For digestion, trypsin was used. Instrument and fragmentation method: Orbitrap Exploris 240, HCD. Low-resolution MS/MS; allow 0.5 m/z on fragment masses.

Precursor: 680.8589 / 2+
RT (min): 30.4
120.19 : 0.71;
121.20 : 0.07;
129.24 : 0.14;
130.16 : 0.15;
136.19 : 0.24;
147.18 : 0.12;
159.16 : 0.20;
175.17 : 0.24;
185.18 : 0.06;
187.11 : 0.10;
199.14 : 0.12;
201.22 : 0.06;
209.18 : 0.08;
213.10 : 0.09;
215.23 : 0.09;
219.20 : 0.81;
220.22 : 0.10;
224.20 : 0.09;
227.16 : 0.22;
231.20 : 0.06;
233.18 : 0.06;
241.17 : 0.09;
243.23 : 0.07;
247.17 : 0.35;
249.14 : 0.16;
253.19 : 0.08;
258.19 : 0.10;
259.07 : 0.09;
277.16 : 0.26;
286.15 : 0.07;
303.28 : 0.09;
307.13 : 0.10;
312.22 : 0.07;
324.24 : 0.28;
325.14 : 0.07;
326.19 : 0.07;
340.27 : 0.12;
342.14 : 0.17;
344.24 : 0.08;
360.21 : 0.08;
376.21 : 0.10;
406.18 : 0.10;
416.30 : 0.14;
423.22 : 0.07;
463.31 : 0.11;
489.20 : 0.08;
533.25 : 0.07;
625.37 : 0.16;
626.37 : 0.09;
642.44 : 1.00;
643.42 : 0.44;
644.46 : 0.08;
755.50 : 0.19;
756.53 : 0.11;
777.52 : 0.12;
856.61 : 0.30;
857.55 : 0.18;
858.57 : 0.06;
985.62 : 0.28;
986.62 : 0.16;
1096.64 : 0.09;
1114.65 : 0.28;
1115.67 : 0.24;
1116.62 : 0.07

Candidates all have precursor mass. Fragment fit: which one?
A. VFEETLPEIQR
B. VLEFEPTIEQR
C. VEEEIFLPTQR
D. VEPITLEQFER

VFEETLPEIQR, candidate A. Totals of matched b and y ions: 10 for A, 5 for B, 2 for C and 2 for D.

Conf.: 99%
What each peak is: F immonium at 120.19, y1 at 175.17, a2 at 219.20, b2 at 247.17, y2-17 at 286.15, y2 at 303.28, b3 at 376.21, y3 at 416.30, y5-17 at 625.37, y5-17 iso1 at 626.37, y5 at 642.44, y5 iso1 at 643.42, y6 at 755.50, y6 iso1 at 756.53, y7 at 856.61, y7 iso1 at 857.55, y8 at 985.62, y8 iso1 at 986.62, y9-18 at 1096.64, y9 at 1114.65, y9 iso1 at 1115.67